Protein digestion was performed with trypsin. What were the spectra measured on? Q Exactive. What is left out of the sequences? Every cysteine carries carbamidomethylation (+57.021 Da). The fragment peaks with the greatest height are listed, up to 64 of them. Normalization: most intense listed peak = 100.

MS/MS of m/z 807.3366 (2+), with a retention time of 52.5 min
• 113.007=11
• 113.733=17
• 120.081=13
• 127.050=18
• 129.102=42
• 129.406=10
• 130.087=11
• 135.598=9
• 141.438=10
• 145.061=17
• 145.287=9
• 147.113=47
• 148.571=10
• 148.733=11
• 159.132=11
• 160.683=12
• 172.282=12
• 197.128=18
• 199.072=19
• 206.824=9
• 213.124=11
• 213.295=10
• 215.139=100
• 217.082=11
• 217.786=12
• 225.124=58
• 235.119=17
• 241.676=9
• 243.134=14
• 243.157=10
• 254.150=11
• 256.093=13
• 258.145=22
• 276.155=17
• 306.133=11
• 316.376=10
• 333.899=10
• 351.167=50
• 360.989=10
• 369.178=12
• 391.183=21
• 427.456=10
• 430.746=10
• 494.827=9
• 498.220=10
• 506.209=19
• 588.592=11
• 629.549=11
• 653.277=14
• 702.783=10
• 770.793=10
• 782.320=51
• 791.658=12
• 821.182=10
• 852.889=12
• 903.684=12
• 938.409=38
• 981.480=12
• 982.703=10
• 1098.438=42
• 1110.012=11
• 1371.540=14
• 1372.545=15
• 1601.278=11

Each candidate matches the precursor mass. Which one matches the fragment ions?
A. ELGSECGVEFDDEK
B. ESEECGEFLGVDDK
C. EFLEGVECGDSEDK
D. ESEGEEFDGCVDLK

A fits best.

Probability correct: 0.99
Assignments: {"215.139": "a2", "225.124": "b2-18", "782.320": "y6", "147.113": "y1", "1098.438": "y9", "129.102": "y1-18", "938.409": "y8", "258.145": "y2-18", "391.183": "y3", "506.209": "y4", "199.072": "int SE-18", "127.050": "int GS-18", "145.061": "int GS", "276.155": "y2", "1372.545": "y12 M+1", "653.277": "y5", "243.134": "b2", "1371.540": "y12", "120.081": "F immonium", "369.178": "b4-18", "217.082": "int SE", "130.087": "y1-17", "498.220": "b5-18"}